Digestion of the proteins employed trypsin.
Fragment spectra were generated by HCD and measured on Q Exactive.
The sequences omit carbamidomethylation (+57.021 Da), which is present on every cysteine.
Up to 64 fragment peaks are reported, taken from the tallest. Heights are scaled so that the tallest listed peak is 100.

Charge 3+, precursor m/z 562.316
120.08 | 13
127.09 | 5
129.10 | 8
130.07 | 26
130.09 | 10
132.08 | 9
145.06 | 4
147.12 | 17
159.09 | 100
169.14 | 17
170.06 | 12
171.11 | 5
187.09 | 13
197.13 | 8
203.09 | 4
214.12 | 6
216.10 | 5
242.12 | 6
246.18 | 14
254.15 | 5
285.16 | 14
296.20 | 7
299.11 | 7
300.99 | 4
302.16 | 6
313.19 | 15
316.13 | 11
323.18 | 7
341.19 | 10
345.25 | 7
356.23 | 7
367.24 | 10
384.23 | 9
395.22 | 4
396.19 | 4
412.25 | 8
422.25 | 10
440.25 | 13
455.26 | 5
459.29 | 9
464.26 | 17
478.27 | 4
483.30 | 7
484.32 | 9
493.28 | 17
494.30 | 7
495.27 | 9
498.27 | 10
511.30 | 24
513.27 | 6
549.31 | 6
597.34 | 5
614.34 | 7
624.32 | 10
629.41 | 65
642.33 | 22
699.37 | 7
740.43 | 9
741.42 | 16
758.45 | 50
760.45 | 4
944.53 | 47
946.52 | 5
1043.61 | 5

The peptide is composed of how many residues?
The peptide is 16 residues long.

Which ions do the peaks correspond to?
147.12 -> y_1 | 246.18 -> y_2 | 345.25 -> y_3 | 459.29 -> y_4 | 629.41 -> y_6 | 758.45 -> y_7 | 944.53 -> y_8 | 1043.61 -> y_9 | 145.06 -> b_2 | 242.12 -> b_3 | 341.19 -> b_4 | 440.25 -> b_5 | 511.30 -> b_6 | 642.33 -> b_7 | 129.10 -> y_1-H2O | 130.09 -> y_1-NH3 | 740.43 -> y_7-H2O | 741.42 -> y_7-NH3 | 464.26 -> y_8-NH3++ | 614.34 -> y_11-H2O++ | 323.18 -> b_4-H2O | 422.25 -> b_5-H2O | 493.28 -> b_6-H2O | 624.32 -> b_7-H2O | 214.12 -> a_3 | 313.19 -> a_4 | 483.30 -> a_6 | 169.14 -> int(PV-CO) | 171.11 -> int(VA) | 197.13 -> int(PV) | 203.09 -> int(AM) | 254.15 -> int(GPV) | 285.16 -> int(GLN) | 296.20 -> int(PVV) | 302.16 -> int(VAM) | 316.13 -> int(WE) | 367.24 -> int(PVVA) | 384.23 -> int(GLNV) | 159.09 -> W immonium

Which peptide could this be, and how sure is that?
SGPVVAMVWEGLNVVK [high]

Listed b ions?
b2, b3, b4, b5, b6 and b7.